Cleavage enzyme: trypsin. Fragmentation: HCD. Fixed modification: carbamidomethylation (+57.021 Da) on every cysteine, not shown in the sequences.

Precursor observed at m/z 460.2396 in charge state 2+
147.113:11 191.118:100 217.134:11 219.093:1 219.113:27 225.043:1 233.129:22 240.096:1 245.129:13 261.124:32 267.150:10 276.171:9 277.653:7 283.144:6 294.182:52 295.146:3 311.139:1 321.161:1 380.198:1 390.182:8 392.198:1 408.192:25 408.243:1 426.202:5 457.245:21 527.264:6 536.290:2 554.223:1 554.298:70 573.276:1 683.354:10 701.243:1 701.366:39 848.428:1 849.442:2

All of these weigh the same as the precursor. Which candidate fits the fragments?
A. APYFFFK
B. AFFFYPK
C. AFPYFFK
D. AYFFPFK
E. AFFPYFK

E, AFFPYFK.

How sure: 0.99
Fragment assignments:
147.113	y1
294.182	y2
457.245	y3
554.298	y4
277.653	y4^2+
701.366	y5
848.428	y6
219.113	b2
276.171	y2-H2O
536.290	y4-H2O
191.118	a2
217.134	int FP-CO
233.129	int PY-CO
245.129	int FP
261.124	int PY
267.150	int FF-CO
283.144	int YF-CO
295.146	int FF
311.139	int YF
392.198	int FFP
408.192	int FPY